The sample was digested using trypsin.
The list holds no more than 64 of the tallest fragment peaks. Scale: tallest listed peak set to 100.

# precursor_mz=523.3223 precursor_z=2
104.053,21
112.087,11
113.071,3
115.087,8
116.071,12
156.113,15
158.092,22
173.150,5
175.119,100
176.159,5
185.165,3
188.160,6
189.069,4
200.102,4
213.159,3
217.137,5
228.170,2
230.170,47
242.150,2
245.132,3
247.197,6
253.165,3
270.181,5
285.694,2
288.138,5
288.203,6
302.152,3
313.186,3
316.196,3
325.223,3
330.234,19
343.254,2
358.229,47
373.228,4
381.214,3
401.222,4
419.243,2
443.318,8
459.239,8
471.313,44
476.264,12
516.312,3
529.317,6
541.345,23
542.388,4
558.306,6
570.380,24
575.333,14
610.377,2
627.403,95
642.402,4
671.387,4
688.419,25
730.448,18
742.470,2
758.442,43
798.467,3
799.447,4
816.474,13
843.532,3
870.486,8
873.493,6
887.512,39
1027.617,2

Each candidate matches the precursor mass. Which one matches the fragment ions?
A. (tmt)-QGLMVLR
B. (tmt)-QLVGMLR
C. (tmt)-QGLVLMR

Choice B, (tmt)-QLVGMLR. The b and y ions that match come to 6 for A, 11 for B and 6 for C.

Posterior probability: 0.99
Ions assigned: 175.119 (y1), 627.403 (b4), 230.170 (tag ion), 358.229 (b1), 471.313 (b2), 758.442 (b5), 688.419 (y6), 570.380 (b3), 158.092 (y1-17), 104.053 (imm M), 330.234 (a1), 730.448 (a5), 575.333 (y5), 476.264 (y4), 112.087 (imm R-17), 443.318 (a2), 459.239 (y4-17), 558.306 (y5-17), 288.203 (y2), 270.181 (int LVG), 217.137 (int ML-28), 288.138 (int VGM), 542.388 (a3), 671.387 (y6-17), 189.069 (int GM), 401.222 (int LVGM), 302.152 (int GML), 185.165 (int LV-28), 245.132 (int ML), 213.159 (int LV), 419.243 (y3), 610.377 (b4-17)